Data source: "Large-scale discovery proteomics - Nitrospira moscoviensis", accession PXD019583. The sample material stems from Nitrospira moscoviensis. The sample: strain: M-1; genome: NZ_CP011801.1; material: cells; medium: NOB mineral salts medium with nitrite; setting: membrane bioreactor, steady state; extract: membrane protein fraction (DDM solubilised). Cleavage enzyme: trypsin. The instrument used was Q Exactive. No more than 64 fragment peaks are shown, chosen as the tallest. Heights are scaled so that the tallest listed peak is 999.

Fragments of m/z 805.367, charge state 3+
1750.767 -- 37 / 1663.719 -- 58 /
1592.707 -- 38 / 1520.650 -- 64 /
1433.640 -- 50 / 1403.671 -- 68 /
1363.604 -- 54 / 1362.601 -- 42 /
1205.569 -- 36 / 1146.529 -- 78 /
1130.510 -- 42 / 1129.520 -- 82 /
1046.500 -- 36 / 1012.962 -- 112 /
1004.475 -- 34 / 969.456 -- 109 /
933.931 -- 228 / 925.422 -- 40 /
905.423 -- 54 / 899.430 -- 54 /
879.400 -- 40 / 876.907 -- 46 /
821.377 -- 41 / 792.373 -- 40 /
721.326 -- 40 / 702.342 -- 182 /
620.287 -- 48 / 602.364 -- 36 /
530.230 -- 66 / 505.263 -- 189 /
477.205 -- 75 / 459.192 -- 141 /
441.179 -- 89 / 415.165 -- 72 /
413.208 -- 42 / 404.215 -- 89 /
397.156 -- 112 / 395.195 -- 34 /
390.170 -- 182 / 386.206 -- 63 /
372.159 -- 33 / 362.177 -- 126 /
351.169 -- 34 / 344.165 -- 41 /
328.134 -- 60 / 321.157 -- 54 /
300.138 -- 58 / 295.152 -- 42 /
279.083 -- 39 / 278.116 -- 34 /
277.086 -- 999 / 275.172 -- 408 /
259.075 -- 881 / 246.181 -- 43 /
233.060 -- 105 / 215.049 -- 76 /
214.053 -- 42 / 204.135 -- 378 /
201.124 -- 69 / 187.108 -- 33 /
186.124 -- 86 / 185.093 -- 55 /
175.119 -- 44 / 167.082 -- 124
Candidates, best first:
- [Formyl]-TM[Oxidation]ISAGGYADTRPVESNDTEAGK [90%]
Mods: formylation on the N-terminus and oxidation on M2; Cleavages seen: 13 of 22; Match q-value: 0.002; Protein match: OmpA-like domain-containing protein (NITMOv2_2507, A0A0K2GD97)
Annotated peaks: 186.124 y(2)-H2O; 187.108 y(2)-NH3; 201.124 int IS; 204.135 y(2); 259.075 b(2)-H2O; 275.172 y(3); 277.086 b(2); 278.116 int GGY; 362.177 a(3); 372.159 b(3)-H2O; 386.206 y(4)-H2O; 390.170 b(3); 404.215 y(4); 459.192 b(4)-H2O; 477.205 b(4); 505.263 y(5); 530.230 b(5)-H2O; 620.287 y(6); 702.342 y(13)++; 876.907 y(16)++; 905.423 y(17)++; 925.422 y(18)-NH3++; 933.931 y(18)++; 969.456 y(19)++; 1012.962 y(20)++; 1146.529 y(11); 1403.671 y(13); 1663.719 b(16)-NH3